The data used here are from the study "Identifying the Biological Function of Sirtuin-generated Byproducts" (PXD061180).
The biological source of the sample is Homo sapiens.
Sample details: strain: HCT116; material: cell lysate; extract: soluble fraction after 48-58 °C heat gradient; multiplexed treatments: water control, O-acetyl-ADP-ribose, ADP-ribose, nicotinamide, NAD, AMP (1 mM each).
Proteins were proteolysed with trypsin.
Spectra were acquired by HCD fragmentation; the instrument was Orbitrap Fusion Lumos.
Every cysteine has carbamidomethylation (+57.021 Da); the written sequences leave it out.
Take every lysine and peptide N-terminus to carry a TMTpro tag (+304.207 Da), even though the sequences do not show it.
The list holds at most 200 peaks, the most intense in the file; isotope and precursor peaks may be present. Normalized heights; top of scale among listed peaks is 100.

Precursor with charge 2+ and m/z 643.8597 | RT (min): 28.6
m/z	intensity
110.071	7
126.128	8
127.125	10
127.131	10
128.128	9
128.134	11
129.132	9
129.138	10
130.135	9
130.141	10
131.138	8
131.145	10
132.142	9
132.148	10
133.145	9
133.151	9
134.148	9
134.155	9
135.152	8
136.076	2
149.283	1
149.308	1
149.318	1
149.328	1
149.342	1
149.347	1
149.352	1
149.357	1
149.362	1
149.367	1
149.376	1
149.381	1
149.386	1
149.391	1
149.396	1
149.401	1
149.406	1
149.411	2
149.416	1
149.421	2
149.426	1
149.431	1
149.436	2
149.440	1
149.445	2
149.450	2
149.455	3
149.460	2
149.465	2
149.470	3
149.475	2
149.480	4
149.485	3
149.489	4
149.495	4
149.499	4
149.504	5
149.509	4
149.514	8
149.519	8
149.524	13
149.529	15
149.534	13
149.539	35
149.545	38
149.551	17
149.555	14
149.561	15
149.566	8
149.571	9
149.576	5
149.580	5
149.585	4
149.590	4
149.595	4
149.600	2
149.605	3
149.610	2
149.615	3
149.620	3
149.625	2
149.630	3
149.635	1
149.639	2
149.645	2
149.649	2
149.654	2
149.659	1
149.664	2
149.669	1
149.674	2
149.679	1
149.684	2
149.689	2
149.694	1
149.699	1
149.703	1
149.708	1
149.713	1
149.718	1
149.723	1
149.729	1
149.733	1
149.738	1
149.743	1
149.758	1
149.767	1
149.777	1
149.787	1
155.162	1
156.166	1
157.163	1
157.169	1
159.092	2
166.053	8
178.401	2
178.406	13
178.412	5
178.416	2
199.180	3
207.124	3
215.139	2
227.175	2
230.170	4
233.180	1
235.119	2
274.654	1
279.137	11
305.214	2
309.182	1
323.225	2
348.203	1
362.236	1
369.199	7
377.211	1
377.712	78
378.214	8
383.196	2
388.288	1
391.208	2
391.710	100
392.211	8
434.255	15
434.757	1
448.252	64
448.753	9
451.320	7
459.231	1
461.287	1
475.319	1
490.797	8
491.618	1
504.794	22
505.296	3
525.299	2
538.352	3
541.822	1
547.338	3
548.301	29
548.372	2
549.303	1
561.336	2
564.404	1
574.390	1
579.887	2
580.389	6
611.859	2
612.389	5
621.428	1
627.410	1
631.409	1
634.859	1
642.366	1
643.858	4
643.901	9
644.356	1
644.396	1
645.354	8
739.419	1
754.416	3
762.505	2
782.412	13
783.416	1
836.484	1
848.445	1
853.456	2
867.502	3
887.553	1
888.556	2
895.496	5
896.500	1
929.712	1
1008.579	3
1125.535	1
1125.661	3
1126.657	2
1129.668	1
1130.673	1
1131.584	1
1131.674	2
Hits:
1) ENPHLIIM(ox)	probable
Error: +1.8 ppm | Explained intensity: 47% | Observed mass: 1285.705 Da
What each peak is: 391.710 b4^2+, 448.252 b5^2+, 548.301 b2, 504.794 b6^2+, 434.255 b1, 782.412 b4, 128.134 reporter ion, 279.137 y2, 129.138 reporter ion, 132.148 reporter ion, 127.131 reporter ion, 131.145 reporter ion, 127.125 reporter ion, 130.141 reporter ion, 133.151 reporter ion, 134.148 reporter ion, 128.128 reporter ion, 132.142 reporter ion, 134.155 reporter ion, 130.135 reporter ion, 129.132 reporter ion, 448.753 b5^2+ isotope, 133.145 reporter ion, 131.138 reporter ion, 392.211 b4^2+ isotope, 126.128 reporter ion, 135.152 reporter ion, 166.053 y1, 110.071 H immonium, 895.496 b5, 643.858 prec^2+, 505.296 b6^2+ isotope, 867.502 a5, 754.416 a4, 1008.579 b6, 561.336 b7^2+, 611.859 prec-CH4SO^2+, 305.214 cleaved tag, 383.196 b4-NH3^2+, 215.139 y2-CH4SO, 853.456 y7, 783.416 b4 isotope, 549.303 b2 isotope, 461.287 PHLI internal, 739.419 y6, 896.500 b5 isotope, 634.859 prec-H2O^2+, 644.356 prec^2+ isotope, 348.203 PHL internal